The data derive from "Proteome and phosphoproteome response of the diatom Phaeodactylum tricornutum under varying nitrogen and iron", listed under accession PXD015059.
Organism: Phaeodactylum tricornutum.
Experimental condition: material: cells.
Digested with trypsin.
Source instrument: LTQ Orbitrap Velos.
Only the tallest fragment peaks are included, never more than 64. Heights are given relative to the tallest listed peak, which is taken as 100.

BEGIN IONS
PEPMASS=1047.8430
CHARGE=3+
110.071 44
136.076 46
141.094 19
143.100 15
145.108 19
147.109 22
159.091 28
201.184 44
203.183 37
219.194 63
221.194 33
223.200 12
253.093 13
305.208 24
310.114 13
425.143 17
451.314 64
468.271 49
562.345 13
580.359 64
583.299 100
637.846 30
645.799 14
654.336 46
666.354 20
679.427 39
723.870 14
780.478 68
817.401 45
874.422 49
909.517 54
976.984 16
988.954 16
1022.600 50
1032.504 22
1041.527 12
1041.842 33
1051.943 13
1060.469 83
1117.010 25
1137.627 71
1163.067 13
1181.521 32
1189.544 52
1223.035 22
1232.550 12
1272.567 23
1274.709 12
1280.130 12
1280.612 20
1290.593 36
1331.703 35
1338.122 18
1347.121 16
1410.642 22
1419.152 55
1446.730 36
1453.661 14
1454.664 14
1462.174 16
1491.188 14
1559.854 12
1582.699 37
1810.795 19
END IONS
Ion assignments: 451.31 is y1 +K(+304.21), 580.36 is y2 +E, 679.43 is y3 +V, 780.48 is y4 +T, 909.52 is y5 +E, 1022.60 is y6 +L, 1137.63 is y7 +D, 637.85 is y8++ +H, 1331.70 is y9 +G, 666.35 is y9++, 1446.73 is y10 +D, 723.87 is y10++, 976.98 is y14++, 1041.53 is y15++ +E, 1163.07 is y17++ +GW, 1280.13 is y19++ +AY, 468.27 is b1 +(+304.21)-Y, 583.30 is b2 +D, 654.34 is b3 +A, 817.40 is b4 +Y, 874.42 is b5 +G, 1189.54 is b7 +WE, 1290.59 is b8 +T, 1453.66 is b9 +Y, 1582.70 is b10 +E, 1810.80 is b12 +ID, 1060.47 is b15++ +GHD, 1117.01 is b16++ +L, 1181.52 is b17++ +E, 562.35 is y2-H2O, 1032.50 is y15-H2O++, 1272.57 is b8-H2O, 1223.04 is b18-H2O++, 1041.84 is precursor-H2O+++, 253.09 is int. HD, 310.11 is int. DGH, 425.14 is int. DGHD, 110.07 is immonium H, 136.08 is immonium Y, 159.09 is immonium W, 1454.66 is b9 13C
Ranked matches:
1) (+304.21)-YDAYGWETYEIDGHDLETVEK(+304.21), probability 99%
Molecular formula: C128[13C]14H205N31[15N]2O47
Mass error: -0.1 ppm
Bonds covered: 20 of 20
From protein: Transketolase (PTTT1_LOCUS46362, A0A8J9SVE5)
Protein positions: 224-244
Organism: Phaeodactylum tricornutum
Order not fixed by the main ion series: none